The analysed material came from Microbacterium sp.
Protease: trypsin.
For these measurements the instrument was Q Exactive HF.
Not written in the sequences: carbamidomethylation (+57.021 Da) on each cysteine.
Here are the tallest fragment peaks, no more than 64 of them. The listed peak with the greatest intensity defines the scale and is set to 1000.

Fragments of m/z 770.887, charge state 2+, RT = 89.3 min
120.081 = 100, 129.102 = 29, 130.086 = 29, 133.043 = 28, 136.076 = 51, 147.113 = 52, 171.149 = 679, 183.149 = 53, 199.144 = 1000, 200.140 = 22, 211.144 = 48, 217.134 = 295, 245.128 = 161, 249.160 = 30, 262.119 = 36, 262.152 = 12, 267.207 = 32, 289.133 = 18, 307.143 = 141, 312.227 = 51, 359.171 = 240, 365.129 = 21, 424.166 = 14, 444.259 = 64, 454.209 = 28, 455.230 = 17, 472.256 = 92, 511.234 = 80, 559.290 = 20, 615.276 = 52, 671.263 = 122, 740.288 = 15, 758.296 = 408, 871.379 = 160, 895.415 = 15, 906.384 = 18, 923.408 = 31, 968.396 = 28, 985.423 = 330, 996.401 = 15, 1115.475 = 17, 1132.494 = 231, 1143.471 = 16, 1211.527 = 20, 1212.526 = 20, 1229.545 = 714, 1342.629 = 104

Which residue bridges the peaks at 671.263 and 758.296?
It works out to 87.033, which fits serine (S) (residue mass 87.032).

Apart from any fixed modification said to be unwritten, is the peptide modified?
Nope.

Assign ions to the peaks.
y1 +K = 147.113, y2 +C = 307.143, y3 +F = 454.209, y4 +G = 511.234, y5 +C = 671.263, y6 +S = 758.296, y7 +I = 871.379, y8 +N = 985.423, y9 +F = 1132.494, y10 +P = 1229.545, y10++ = 615.276, y11 +L = 1342.629, b2 +VV = 199.144, b3 +L = 312.227, y1-H2O = 129.102, y1-NH3 = 130.086, y2-H2O = 289.133, y6-H2O = 740.288, y8-NH3 = 968.396, y9-NH3 = 1115.475, y10-H2O = 1211.527, y10-NH3 = 1212.526, a2 = 171.149, internal-LP-CO = 183.149, internal-LP = 211.144, internal-PF-CO = 217.134, internal-PF = 245.128, internal-FN = 262.119, internal-PFN = 359.171, internal-CGF = 365.129, internal-LPFN = 472.256, internal-PFNIS = 559.290, imm. F = 120.081, imm. C(cam) = 133.043

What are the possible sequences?
1. VVLPFNISCGFCK (prob. 0.99)

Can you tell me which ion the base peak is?
m/z 199.144 is assigned as b2, that is, the first 2 residues (VV), charge 1+.